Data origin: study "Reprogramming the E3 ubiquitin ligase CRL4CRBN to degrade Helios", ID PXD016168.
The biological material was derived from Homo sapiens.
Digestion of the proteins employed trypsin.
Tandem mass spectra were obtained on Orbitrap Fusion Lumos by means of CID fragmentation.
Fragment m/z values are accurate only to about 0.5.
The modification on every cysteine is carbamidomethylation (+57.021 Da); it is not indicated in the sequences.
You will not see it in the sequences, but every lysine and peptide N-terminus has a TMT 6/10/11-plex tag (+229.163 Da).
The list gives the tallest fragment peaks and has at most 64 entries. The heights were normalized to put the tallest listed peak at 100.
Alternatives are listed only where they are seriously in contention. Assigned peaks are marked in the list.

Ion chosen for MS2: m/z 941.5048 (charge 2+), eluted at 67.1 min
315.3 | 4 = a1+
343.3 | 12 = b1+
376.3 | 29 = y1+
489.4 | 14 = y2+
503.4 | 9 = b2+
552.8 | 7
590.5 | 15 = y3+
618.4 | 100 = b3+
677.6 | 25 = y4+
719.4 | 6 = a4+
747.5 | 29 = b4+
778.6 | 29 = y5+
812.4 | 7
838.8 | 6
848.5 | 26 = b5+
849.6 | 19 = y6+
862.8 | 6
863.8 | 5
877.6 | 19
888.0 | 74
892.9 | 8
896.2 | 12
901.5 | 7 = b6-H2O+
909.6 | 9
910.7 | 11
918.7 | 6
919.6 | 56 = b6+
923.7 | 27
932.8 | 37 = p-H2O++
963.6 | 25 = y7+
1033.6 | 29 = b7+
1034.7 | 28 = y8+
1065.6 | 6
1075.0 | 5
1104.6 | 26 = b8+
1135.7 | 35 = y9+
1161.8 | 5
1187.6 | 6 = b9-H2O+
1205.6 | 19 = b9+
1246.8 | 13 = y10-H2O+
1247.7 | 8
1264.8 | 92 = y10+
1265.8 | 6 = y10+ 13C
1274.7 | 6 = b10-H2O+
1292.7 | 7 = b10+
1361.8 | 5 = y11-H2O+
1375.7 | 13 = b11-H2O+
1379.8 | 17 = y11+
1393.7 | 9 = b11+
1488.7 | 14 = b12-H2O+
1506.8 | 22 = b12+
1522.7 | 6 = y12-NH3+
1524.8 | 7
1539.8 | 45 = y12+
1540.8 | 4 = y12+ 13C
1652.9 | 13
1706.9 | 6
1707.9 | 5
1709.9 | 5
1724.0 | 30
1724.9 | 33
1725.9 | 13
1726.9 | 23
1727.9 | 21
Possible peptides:
  ICDETANATSTLK | confident, 99%
Formula: C73[13C]8H138N18[15N]2O28S
Precursor error: +1.7 ppm
Intensity explained: 69%
Backbone bonds with an ion: 12 of 12
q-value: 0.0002
Source protein: Transcription termination factor 1 (TTF1, Q15361)
Protein's organism: Homo sapiens
Observed mass: 1880.995 Da
Order not fixed by the main ion series: none